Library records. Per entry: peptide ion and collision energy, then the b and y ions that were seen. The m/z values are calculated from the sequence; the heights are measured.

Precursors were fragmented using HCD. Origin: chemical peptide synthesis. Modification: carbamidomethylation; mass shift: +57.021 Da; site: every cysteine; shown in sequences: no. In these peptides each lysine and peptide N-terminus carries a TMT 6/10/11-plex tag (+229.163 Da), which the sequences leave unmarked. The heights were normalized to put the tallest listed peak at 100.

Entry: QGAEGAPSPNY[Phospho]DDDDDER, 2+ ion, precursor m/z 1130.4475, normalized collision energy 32
m/z:175.119; rel:20.0; label:y1,
m/z:304.162; rel:100.0; label:y2,
m/z:358.229; rel:26.0; label:b1,
m/z:415.250; rel:15.0; label:b2,
m/z:419.188; rel:25.0; label:y3,
m/z:486.287; rel:27.0; label:b3,
m/z:534.215; rel:35.0; label:y4,
m/z:615.330; rel:43.0; label:b4,
m/z:649.242; rel:21.0; label:y5,
m/z:672.351; rel:19.0; label:b5,
m/z:743.389; rel:79.0; label:b6,
m/z:764.269; rel:24.0; label:y6,
m/z:927.473; rel:32.0; label:b8,
m/z:1333.422; rel:15.0; label:y10,
m/z:1496.626; rel:11.0; label:b12,
m/z:1517.506; rel:30.0; label:y12,
m/z:1645.565; rel:12.0; label:y14,
m/z:1726.680; rel:6.0; label:b14,
m/z:1956.733; rel:9.0; label:b16

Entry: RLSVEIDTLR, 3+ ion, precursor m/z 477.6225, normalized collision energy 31
m/z:175.119; rel:65.0; label:y1,
m/z:193.639; rel:7.0; label:b1^2,
m/z:288.203; rel:5.0; label:y2,
m/z:293.697; rel:6.0; label:b3^2,
m/z:389.251; rel:46.0; label:y3,
m/z:407.753; rel:29.0; label:b5^2,
m/z:464.295; rel:6.0; label:b6^2,
m/z:504.278; rel:23.0; label:y4,
m/z:521.808; rel:100.0; label:b7^2,
m/z:572.332; rel:38.0; label:b8^2,
m/z:617.362; rel:20.0; label:y5,
m/z:628.874; rel:19.0; label:b9^2,
m/z:746.404; rel:16.0; label:y6,
m/z:814.498; rel:3.0; label:b5,
m/z:845.473; rel:4.0; label:y7,
m/z:932.505; rel:4.0; label:y8,
m/z:1045.589; rel:3.0; label:y9

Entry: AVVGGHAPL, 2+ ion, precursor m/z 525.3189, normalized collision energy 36
m/z:132.102; rel:1.0; label:y1,
m/z:229.155; rel:100.0; label:y2,
m/z:300.192; rel:9.0; label:y3,
m/z:301.207; rel:2.0; label:b1,
m/z:375.219; rel:3.0; label:y8^2,
m/z:375.727; rel:96.0; label:b6^2,
m/z:400.276; rel:5.0; label:b2,
m/z:411.245; rel:41.0; label:b7^2,
m/z:459.772; rel:2.0; label:b8^2,
m/z:499.344; rel:6.0; label:b3,
m/z:556.366; rel:4.0; label:b4,
m/z:613.387; rel:32.0; label:b5,
m/z:749.430; rel:1.0; label:y8,
m/z:750.446; rel:30.0; label:b6,
m/z:821.483; rel:37.0; label:b7

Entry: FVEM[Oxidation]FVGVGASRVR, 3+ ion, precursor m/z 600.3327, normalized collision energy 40
m/z:175.119; rel:65.0; label:y1,
m/z:215.648; rel:3.0; label:y3^2,
m/z:259.164; rel:3.0; label:y4^2,
m/z:274.187; rel:10.0; label:y2,
m/z:294.682; rel:3.0; label:y5^2,
m/z:323.193; rel:12.0; label:y6^2,
m/z:372.727; rel:10.0; label:y7^2,
m/z:377.239; rel:36.0; label:b1,
m/z:401.238; rel:22.0; label:y8^2,
m/z:430.288; rel:4.0; label:y3,
m/z:450.772; rel:16.0; label:y9^2,
m/z:476.307; rel:54.0; label:b2,
m/z:517.320; rel:6.0; label:y4,
m/z:524.307; rel:13.0; label:y10^2,
m/z:588.358; rel:9.0; label:y5,
m/z:605.350; rel:100.0; label:b3,
m/z:645.379; rel:59.0; label:y6,
m/z:744.448; rel:15.0; label:y7,
m/z:752.385; rel:43.0; label:b4,
m/z:763.405; rel:2.0; label:b12^2,
m/z:801.469; rel:48.0; label:y8,
m/z:899.453; rel:11.0; label:b5,
m/z:900.537; rel:8.0; label:y9,
m/z:1047.606; rel:4.0; label:y10

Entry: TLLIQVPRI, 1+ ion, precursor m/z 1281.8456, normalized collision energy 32
m/z:331.218; rel:6.0; label:b1,
m/z:385.256; rel:22.0; label:y3,
m/z:444.302; rel:14.0; label:b2,
m/z:484.324; rel:8.0; label:y4,
m/z:557.386; rel:38.0; label:b3,
m/z:612.383; rel:7.0; label:y5,
m/z:670.470; rel:46.0; label:b4,
m/z:798.529; rel:100.0; label:b5,
m/z:897.597; rel:100.0; label:b6,
m/z:1150.751; rel:13.0; label:b8

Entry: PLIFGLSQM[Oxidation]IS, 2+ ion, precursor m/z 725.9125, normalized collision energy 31
m/z:219.134; rel:19.6; label:y2,
m/z:366.169; rel:19.6; label:y3,
m/z:440.307; rel:17.9; label:b2,
m/z:494.228; rel:3.6; label:y4,
m/z:553.391; rel:58.9; label:b3,
m/z:581.260; rel:1.8; label:y5,
m/z:700.460; rel:41.1; label:b4,
m/z:757.481; rel:100.0; label:b5,
m/z:870.565; rel:94.6; label:b6,
m/z:957.597; rel:44.6; label:b7,
m/z:1085.656; rel:37.5; label:b8,
m/z:1232.691; rel:30.4; label:b9

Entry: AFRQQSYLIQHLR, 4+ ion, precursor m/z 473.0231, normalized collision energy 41
m/z:175.119; rel:75.0; label:y1,
m/z:213.135; rel:15.0; label:y3^2,
m/z:288.203; rel:40.0; label:y2,
m/z:301.207; rel:22.0; label:b1,
m/z:302.692; rel:15.0; label:b3^2,
m/z:366.721; rel:15.0; label:b4^2,
m/z:425.262; rel:50.0; label:y3,
m/z:430.751; rel:37.0; label:b5^2,
m/z:448.276; rel:17.0; label:b2,
m/z:474.267; rel:100.0; label:b6^2,
m/z:553.320; rel:43.0; label:y4,
m/z:555.798; rel:82.0; label:b7^2,
m/z:604.377; rel:4.0; label:b3,
m/z:612.340; rel:27.0; label:b8^2,
m/z:666.405; rel:15.0; label:y5,
m/z:668.882; rel:2.0; label:b9^2,
m/z:779.489; rel:2.0; label:y6,
m/z:947.526; rel:6.0; label:b6,
m/z:1110.589; rel:6.0; label:b7,
m/z:1223.673; rel:2.0; label:b8

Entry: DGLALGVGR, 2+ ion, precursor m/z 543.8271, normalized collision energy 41
m/z:175.119; rel:50.0; label:y1,
m/z:232.140; rel:11.0; label:y2,
m/z:331.209; rel:4.0; label:y3,
m/z:345.197; rel:51.0; label:b1,
m/z:388.230; rel:15.0; label:y4,
m/z:402.219; rel:25.0; label:b2,
m/z:501.314; rel:12.0; label:y5,
m/z:515.303; rel:52.0; label:b3,
m/z:572.352; rel:13.0; label:y6,
m/z:586.340; rel:97.0; label:b4,
m/z:685.436; rel:4.0; label:y7,
m/z:699.424; rel:25.0; label:b5,
m/z:742.457; rel:100.0; label:y8,
m/z:756.445; rel:66.0; label:b6,
m/z:855.514; rel:8.0; label:b7

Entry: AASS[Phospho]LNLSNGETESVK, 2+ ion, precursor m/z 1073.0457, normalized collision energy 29
m/z:301.207; rel:32.0; label:b1,
m/z:372.244; rel:50.0; label:b2,
m/z:376.276; rel:100.0; label:y1,
m/z:459.276; rel:23.0; label:b3,
m/z:475.344; rel:18.0; label:y2,
m/z:562.376; rel:44.0; label:y3,
m/z:691.419; rel:11.0; label:y4,
m/z:792.466; rel:23.0; label:y5,
m/z:853.402; rel:14.0; label:b6,
m/z:921.509; rel:4.0; label:y6,
m/z:966.486; rel:21.0; label:b7,
m/z:978.531; rel:96.0; label:y7,
m/z:1092.573; rel:9.0; label:y8,
m/z:1179.605; rel:18.0; label:y9,
m/z:1292.690; rel:10.0; label:y10,
m/z:1406.732; rel:7.0; label:y11,
m/z:1519.817; rel:7.0; label:y12

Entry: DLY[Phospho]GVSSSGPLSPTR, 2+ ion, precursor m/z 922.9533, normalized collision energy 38
m/z:175.119; rel:30.0; label:y1,
m/z:276.167; rel:3.0; label:y2,
m/z:345.197; rel:100.0; label:b1,
m/z:373.219; rel:35.0; label:y3,
m/z:458.281; rel:35.0; label:b2,
m/z:460.251; rel:25.0; label:y4,
m/z:573.336; rel:2.0; label:y5,
m/z:670.388; rel:16.0; label:y6,
m/z:701.311; rel:18.0; label:b3,
m/z:727.410; rel:20.0; label:y7,
m/z:758.332; rel:20.0; label:b4,
m/z:814.442; rel:12.0; label:y8,
m/z:857.401; rel:21.0; label:b5,
m/z:901.474; rel:16.0; label:y9,
m/z:944.433; rel:4.0; label:b6,
m/z:988.506; rel:23.0; label:y10,
m/z:1031.465; rel:2.0; label:b7,
m/z:1087.574; rel:6.0; label:y11,
m/z:1118.497; rel:2.0; label:b8,
m/z:1144.596; rel:25.0; label:y12,
m/z:1175.518; rel:9.0; label:b9,
m/z:1385.655; rel:5.0; label:b11,
m/z:1387.625; rel:6.0; label:y13,
m/z:1472.687; rel:2.0; label:b12,
m/z:1500.709; rel:14.0; label:y14,
m/z:1670.788; rel:4.0; label:b14

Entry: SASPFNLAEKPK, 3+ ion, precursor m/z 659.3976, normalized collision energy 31
m/z:317.202; rel:11.0; label:b1,
m/z:376.276; rel:4.0; label:y1,
m/z:388.239; rel:5.0; label:b2,
m/z:415.797; rel:38.0; label:y3^2,
m/z:473.328; rel:76.0; label:y2,
m/z:475.271; rel:21.0; label:b3,
m/z:480.318; rel:10.0; label:y4^2,
m/z:515.837; rel:13.0; label:y5^2,
m/z:572.379; rel:12.0; label:y6^2,
m/z:629.400; rel:10.0; label:y7^2,
m/z:719.393; rel:10.0; label:b5,
m/z:751.461; rel:37.0; label:y9^2,
m/z:752.432; rel:100.0; label:b10^2,
m/z:794.977; rel:17.0; label:y10^2,
m/z:830.495; rel:13.0; label:y11^2,
m/z:833.435; rel:22.0; label:b6,
m/z:946.520; rel:10.0; label:b7,
m/z:959.629; rel:9.0; label:y4,
m/z:1017.557; rel:8.0; label:b8,
m/z:1030.666; rel:10.0; label:y5,
m/z:1146.599; rel:15.0; label:b9

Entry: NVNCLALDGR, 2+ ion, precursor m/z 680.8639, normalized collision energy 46
m/z:175.119; rel:19.0; label:y1,
m/z:232.140; rel:100.0; label:y2,
m/z:344.213; rel:41.0; label:b1,
m/z:347.167; rel:5.0; label:y3,
m/z:443.282; rel:16.0; label:b2,
m/z:460.251; rel:2.0; label:y4,
m/z:531.289; rel:4.0; label:y5,
m/z:557.324; rel:24.0; label:b3,
m/z:644.373; rel:2.0; label:y6,
m/z:717.355; rel:19.0; label:b4,
m/z:804.403; rel:2.0; label:y7,
m/z:830.439; rel:6.0; label:b5,
m/z:901.476; rel:3.0; label:b6,
m/z:918.446; rel:2.0; label:y8

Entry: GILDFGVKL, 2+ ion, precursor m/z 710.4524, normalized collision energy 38
m/z:287.192; rel:28.0; label:b1,
m/z:400.276; rel:40.0; label:b2,
m/z:489.360; rel:37.0; label:y2,
m/z:513.360; rel:23.0; label:b3,
m/z:588.428; rel:7.0; label:y3,
m/z:628.387; rel:100.0; label:b4,
m/z:644.905; rel:32.0; label:b8^2,
m/z:645.450; rel:28.0; label:y4,
m/z:775.455; rel:15.0; label:b5,
m/z:792.518; rel:65.0; label:y5,
m/z:832.477; rel:21.0; label:b6,
m/z:907.545; rel:25.0; label:y6,
m/z:931.545; rel:21.0; label:b7,
m/z:1020.629; rel:20.0; label:y7,
m/z:1133.713; rel:8.0; label:y8

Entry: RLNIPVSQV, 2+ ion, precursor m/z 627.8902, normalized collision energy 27
m/z:246.145; rel:10.0; label:y2,
m/z:333.177; rel:16.0; label:y3,
m/z:363.745; rel:5.0; label:b4^2,
m/z:386.271; rel:3.0; label:b1,
m/z:412.271; rel:9.0; label:b5^2,
m/z:461.805; rel:23.0; label:b6^2,
m/z:499.355; rel:1.0; label:b2,
m/z:505.321; rel:16.0; label:b7^2,
m/z:529.298; rel:36.0; label:y5,
m/z:569.351; rel:100.0; label:b8^2,
m/z:613.398; rel:5.0; label:b3,
m/z:642.382; rel:3.0; label:y6,
m/z:726.482; rel:28.0; label:b4,
m/z:922.604; rel:17.0; label:b6,
m/z:1009.636; rel:8.0; label:b7,
m/z:1137.694; rel:1.0; label:b8